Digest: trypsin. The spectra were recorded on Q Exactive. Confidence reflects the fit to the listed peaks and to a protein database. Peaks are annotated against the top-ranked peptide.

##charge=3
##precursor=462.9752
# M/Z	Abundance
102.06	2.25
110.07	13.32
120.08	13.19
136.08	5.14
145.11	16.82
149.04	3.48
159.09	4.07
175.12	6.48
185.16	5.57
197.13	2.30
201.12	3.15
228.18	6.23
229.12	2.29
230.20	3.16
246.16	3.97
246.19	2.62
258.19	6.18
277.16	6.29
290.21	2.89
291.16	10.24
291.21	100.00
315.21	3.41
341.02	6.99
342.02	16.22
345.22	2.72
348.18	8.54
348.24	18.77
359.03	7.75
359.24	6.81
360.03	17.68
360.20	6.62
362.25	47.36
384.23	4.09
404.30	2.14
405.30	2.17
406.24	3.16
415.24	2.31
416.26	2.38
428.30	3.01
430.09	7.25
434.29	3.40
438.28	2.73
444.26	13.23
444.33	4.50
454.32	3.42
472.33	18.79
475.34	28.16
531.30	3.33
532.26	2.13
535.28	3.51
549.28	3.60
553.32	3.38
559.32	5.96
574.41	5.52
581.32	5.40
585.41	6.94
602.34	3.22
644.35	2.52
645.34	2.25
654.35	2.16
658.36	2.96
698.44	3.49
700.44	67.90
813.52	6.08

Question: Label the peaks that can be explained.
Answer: y1+ +K[iTRAQ4plex] = 291.21, y2+ +A = 362.25, y3+ +I = 475.34, y4+ +V = 574.41, b1+ +[iTRAQ4plex]-I = 258.19, b2+ +T = 359.24, b3+ +L = 472.33, b4+ +L = 585.41, b5+ +D = 700.44, b6+ +I = 813.52, y2-NH3+ = 345.22, b3-H2O+ = 454.32, a1+ = 230.20, a3+ = 444.33, internal-LD-CO = 201.12, internal-LD = 229.12, tag ion = 145.11

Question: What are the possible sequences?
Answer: [iTRAQ4plex]-ITLLDIVIAK[iTRAQ4plex], probability 99%

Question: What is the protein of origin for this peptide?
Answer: Ataxin-10 (Atxn10, P28658), residues 244 to 253.

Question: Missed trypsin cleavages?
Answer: Missed cleavages: none.